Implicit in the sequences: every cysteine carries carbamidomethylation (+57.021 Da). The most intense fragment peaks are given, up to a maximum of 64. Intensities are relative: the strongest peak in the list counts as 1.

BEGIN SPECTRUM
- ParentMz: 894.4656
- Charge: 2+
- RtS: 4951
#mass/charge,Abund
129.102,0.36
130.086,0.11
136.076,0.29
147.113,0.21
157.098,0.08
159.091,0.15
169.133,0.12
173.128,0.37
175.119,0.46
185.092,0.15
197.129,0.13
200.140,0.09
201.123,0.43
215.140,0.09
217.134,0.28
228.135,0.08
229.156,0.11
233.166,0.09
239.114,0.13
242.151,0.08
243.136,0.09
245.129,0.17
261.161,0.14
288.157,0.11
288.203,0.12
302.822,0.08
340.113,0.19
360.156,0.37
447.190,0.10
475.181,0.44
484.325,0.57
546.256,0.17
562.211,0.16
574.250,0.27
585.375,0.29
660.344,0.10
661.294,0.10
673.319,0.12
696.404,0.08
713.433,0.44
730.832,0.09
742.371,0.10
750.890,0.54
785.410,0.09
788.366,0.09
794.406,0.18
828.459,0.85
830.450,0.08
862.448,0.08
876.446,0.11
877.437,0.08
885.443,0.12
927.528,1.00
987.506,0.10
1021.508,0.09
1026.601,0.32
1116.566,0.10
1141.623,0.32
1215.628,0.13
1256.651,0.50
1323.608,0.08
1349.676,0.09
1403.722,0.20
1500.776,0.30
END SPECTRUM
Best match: SLSPFDDVVDQTPVIR
Probability correct: 0.99
Formula: C79H126N20O27
Error: +3.6 ppm
Backbone bonds with an ion: 13 of 15
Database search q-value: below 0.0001
Source protein: E3 ubiquitin-protein ligase RNF213 (Rnf213, E9Q555)
Location: 4066-4081
Annotated peaks:
internal-SP-CO 157.098
internal-PV-CO 169.133
a(2)+ 173.128
y(1)+ 175.119
internal-SP 185.092
internal-PV 197.129
b(2)+ 201.123
internal-PF-CO 217.134
internal-PF 245.129
b(3)+ 288.157
y(2)+ 288.203
internal-PFD 360.156
internal-SPFD 447.190
internal-PFDD 475.181
y(4)+ 484.325
internal-PFDDV 574.250
y(5)+ 585.375
internal-PFDDVV 673.319
y(6)-NH3+ 696.404
y(6)+ 713.433
y(13)-NH3++ 742.371
y(13)++ 750.890
y(14)++ 794.406
y(7)+ 828.459
y(8)+ 927.528
y(9)+ 1026.601
y(10)+ 1141.623
y(11)+ 1256.651
y(12)+ 1403.722
y(13)+ 1500.776

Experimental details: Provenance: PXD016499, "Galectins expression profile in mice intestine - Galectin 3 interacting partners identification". Sample organism: Mus musculus. Conditions of this sample: strain: C57BL/6; material: jejunum enterocytes. Peptides were produced with trypsin as the protease. Fragmentation was done with HCD.